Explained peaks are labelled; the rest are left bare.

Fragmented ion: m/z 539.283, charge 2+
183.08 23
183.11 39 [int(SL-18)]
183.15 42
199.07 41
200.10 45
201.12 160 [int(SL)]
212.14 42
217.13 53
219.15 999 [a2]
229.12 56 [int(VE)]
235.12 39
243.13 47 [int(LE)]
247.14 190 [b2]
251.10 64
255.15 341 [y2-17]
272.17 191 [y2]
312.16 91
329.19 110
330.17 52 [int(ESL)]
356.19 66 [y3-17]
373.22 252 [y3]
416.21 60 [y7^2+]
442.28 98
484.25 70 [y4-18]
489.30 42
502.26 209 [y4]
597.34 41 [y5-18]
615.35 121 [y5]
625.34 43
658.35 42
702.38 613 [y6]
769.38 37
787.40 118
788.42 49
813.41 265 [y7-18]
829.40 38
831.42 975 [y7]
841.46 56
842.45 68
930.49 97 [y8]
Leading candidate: FVESLETPR
Confidence: 0.99
PTMs: none
Chemical formula: C48H76N12O16
Calculated monoisotopic mass: 1076.5502 Da
Intensity explained: 81%
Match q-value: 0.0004
Termini: one end was not made by the enzyme
Order taken from the database: P8-R9

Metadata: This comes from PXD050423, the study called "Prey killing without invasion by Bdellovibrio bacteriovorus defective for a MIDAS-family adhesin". Experimental condition: organism: Escherichia coli prey with Bdellovibrio bacteriovorus predator; strain: B. bacteriovorus HD100 Δbd0875 on E. coli S17-1; material: empty bdelloplasts enriched by Percoll gradient; genotype: predator deletion of bd0875 (MIDAS adhesin). The protein sample was treated with trypsin for digestion. Recorded with HCD fragmentation (instrument: Q Exactive).